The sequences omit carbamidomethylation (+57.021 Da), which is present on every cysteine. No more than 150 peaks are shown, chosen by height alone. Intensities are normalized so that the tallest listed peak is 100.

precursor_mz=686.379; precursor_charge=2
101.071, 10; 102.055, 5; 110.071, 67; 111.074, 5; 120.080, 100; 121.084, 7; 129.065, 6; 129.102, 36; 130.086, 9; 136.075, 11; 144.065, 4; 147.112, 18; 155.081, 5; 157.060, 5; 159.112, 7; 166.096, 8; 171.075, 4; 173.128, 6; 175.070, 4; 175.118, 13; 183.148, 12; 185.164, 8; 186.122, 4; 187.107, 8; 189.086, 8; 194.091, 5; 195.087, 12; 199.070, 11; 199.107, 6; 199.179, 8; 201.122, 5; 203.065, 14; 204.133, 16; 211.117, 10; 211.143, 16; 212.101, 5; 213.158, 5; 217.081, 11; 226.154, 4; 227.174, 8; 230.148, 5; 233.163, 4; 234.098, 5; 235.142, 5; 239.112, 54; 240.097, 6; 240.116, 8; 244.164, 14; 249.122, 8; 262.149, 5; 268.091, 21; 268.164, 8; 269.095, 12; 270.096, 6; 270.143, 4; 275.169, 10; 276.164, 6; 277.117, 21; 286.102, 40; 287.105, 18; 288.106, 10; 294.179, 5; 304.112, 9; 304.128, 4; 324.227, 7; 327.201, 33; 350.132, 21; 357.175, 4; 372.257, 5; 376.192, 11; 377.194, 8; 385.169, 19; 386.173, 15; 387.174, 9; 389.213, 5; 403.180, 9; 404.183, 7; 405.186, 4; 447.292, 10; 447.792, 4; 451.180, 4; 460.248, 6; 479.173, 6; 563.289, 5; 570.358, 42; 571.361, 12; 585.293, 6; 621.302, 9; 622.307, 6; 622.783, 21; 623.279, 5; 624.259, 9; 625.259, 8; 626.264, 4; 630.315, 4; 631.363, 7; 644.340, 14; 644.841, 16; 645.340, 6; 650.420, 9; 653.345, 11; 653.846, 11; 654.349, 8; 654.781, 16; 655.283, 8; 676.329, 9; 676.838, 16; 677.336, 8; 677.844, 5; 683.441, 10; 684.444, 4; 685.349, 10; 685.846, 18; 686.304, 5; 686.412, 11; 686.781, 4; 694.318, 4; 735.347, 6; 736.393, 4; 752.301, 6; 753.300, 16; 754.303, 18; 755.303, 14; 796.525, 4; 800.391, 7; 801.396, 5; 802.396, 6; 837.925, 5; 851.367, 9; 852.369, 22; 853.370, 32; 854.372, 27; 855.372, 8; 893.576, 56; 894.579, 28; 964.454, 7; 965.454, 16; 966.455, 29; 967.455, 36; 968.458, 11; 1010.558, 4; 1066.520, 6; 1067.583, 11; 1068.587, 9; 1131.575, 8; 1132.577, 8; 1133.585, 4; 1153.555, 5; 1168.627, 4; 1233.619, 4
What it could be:
1. SDFEPLLPTKPK (confidence 99%)
Chemical formula: C64H102N14O19; Calculated mass: 1370.7446 Da; Matched intensity: 27%; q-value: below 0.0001; Protein's organism: Sparus aurata
Interpreted peaks: 120.080 is immonium F; 893.576 is y8+; 570.358 is y5+; 129.102 is y1-H2O+; 327.201 is internal PTK; 894.579 is y8+ isotope; 350.132 is b3+; 147.112 is y1+; 203.065 is b2+; 244.164 is y2+; 571.361 is y5+ isotope; 447.292 is y8++; 683.441 is y6+; 650.420 is internal PLLPTK; 130.086 is y1-NH3+; 324.227 is internal PLL; 121.084 is immonium F isotope; 802.396 is b7+; 479.173 is b4+; 102.055 is immonium E; 372.257 is y3+; 447.792 is y8++ isotope; 796.525 is y7+; 684.444 is y6+ isotope; 226.154 is y2-H2O+; 451.180 is a4+; 175.070 is a2+

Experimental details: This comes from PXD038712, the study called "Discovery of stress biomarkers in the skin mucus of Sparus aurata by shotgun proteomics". The sample was prepared from Sparus aurata. Sample conditions: material: skin mucus; treatment: hypoxia. The digest was prepared with trypsin. Instrument: Q Exactive.